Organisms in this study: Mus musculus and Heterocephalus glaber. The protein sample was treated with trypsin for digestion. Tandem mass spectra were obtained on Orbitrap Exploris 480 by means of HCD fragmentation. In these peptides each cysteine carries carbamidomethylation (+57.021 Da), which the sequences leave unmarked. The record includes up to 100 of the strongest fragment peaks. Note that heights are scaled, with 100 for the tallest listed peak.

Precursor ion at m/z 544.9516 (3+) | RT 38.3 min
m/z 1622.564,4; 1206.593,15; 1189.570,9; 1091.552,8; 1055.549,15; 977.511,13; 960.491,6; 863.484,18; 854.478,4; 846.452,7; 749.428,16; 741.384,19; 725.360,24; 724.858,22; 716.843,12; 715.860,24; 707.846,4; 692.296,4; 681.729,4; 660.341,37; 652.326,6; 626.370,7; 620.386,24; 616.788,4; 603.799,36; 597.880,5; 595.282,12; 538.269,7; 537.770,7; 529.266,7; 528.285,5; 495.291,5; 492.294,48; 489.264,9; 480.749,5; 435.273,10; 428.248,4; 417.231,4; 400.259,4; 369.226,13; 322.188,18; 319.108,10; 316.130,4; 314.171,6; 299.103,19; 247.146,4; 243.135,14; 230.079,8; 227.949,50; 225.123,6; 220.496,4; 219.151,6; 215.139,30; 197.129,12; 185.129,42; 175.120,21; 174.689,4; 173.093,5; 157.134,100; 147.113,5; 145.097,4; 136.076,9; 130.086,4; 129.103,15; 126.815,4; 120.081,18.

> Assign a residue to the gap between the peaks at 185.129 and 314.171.
The residue matching the gap of 129.042 is glutamate (E), residue mass 129.043.

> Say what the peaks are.
175.120 [y(1)], 322.188 [y(2)], 435.273 [y(3)], 492.294 [y(4)], 620.386 [y(5)], 749.428 [y(6)], 863.484 [y(7)], 977.511 [y(8)], 489.264 [y(8)++], 1091.552 [y(9)], 1206.593 [y(10)], 603.799 [y(10)++], 660.341 [y(11)++], 724.858 [y(12)++], 185.129 [b(2)], 314.171 [b(3)], 846.452 [y(7)-NH3], 960.491 [y(8)-NH3], 480.749 [y(8)-NH3++], 537.770 [y(9)-NH3++], 1189.570 [y(10)-NH3], 595.282 [y(10)-NH3++], 715.860 [y(12)-H2O++], 157.134 [a(2)], 215.139 [int LE-CO], 225.123 [int LE-H2O], 230.079 [int DN], 243.135 [int LE], 428.248 [int EKGL], 120.081 [imm(F)], 538.269 [y(9)-NH3++ isotope], 725.360 [y(12)++ isotope]

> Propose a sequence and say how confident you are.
{"ALELDNNNEKGLFR": "confident, 99%"}